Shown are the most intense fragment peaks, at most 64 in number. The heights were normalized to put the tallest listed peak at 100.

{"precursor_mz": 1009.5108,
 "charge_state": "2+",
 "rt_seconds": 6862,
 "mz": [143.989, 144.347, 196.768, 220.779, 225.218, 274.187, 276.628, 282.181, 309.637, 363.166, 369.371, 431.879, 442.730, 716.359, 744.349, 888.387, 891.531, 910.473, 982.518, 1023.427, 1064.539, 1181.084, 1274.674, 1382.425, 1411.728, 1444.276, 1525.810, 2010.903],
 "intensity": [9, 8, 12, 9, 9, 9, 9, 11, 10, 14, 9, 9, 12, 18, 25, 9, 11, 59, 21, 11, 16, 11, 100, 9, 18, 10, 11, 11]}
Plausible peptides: {"FSQMLHPIFEEASNIVR": 0.90}
Elemental formula: C91H140N24O26S | Mass error: -1.0 ppm | Matched intensity: 43% | Bonds covered: 5 of 16 | Neutral mass: 2017.007 Da | Order taken from the database: F1-Q3, M4-L5, P7-I8, F9-I15, V16-R17
Fragment ions:
1274.674  y11
744.349  b6
716.359  a6
1411.728  y12
1064.539  y9
363.166  b3
274.187  y2

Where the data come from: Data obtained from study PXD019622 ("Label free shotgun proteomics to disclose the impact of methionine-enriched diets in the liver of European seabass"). The sample is from Dicentrarchus labrax. The peptides result from digestion with trypsin. MS instrument: Q Exactive.